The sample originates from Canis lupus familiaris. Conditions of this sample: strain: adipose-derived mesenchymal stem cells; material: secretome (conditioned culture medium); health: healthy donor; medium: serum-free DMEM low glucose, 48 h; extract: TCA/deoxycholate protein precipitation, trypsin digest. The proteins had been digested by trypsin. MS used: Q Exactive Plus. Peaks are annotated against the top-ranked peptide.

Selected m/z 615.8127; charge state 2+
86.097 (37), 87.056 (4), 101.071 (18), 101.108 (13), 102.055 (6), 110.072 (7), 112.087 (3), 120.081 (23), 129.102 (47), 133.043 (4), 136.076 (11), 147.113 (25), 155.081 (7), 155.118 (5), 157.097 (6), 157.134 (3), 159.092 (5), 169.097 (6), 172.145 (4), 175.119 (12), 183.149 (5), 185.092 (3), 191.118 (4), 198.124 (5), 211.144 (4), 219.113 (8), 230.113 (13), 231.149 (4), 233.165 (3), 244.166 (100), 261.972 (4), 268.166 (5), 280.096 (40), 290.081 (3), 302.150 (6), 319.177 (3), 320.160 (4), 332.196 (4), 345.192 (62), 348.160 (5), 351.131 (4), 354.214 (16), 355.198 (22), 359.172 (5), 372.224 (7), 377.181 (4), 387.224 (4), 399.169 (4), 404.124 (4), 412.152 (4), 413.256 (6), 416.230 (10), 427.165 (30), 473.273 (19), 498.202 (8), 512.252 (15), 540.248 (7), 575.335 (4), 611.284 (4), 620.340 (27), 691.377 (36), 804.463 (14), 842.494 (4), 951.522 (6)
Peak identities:
immonium L/I	86.097
immonium Q	101.071
a1	101.108
immonium F	120.081
y1-H2O	129.102
y1	147.113
internal AF-CO	191.118
internal AF	219.113
internal TQ	230.113
y2	244.166
b2	280.096
internal AFT-H2O	302.150
internal AFT	320.160
internal FLA	332.196
y3-H2O	354.214
y3-NH3	355.198
internal FTQ-H2O	359.172
y3	372.224
internal FTQ	377.181
a3	399.169
internal C[+47.9847]FL	412.152
b3	427.165
y4	473.273
a4	512.252
b4	540.248
b5	611.284
y5	620.340
y6	691.377
y7	804.463
y8	951.522
Peptide matches: {"KC[+47.9847]FLAFTQPK": "35%"}